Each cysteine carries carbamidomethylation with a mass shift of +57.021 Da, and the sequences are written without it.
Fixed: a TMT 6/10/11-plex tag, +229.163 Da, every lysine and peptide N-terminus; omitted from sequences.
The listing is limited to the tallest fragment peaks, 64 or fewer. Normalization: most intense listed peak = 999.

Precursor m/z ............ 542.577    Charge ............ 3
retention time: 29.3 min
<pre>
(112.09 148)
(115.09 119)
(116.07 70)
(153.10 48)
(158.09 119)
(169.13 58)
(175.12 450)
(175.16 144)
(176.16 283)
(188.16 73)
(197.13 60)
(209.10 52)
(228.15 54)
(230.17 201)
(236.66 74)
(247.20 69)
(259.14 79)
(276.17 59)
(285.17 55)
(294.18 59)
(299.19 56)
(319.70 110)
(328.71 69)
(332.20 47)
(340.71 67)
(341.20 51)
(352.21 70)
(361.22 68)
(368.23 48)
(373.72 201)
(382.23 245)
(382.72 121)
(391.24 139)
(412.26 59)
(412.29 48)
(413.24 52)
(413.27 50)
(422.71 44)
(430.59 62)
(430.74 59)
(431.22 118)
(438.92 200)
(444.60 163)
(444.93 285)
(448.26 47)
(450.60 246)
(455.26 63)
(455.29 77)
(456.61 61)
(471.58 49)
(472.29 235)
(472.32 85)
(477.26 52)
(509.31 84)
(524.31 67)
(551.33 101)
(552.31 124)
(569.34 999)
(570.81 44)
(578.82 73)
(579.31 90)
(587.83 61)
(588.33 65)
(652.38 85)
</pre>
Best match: S[Phospho]RS[Phospho]RT[Phospho]PPVTR, secure, 98%
Mods: phosphorylation on S1, phosphorylation on S3 and phosphorylation on T5
Molecular formula: C55[13C]4H108N20[15N]O26P3
Calculated monoisotopic mass: 1624.7092 Da
Cleavages seen: 4 of 9
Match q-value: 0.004
Order taken from the database: S1-T5, P7-V8
Fragment ions:
y1 175.12
y2 276.17
y4 472.29
y5 569.34
y5++ 285.17
y1-NH3 158.09
y2-NH3 259.14
y4-NH3 455.26
y5-H2O 551.33
y5-NH3 552.31
y6-H3PO4 652.38
b2-H3PO4 455.29
b2-H3PO4++ 228.15
internal PPV 294.18
immonium R-NH3 112.09
whole tag 230.17

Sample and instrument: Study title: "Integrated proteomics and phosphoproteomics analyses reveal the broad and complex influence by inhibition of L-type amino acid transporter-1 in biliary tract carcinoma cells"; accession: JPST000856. The sample was prepared from Homo sapiens. Conditions of this sample: strain: KKU-100; material: biliary tract cancer cells; extract: IMAC phosphopeptide enrichment. The protease here was trypsin. Spectra from Q Exactive.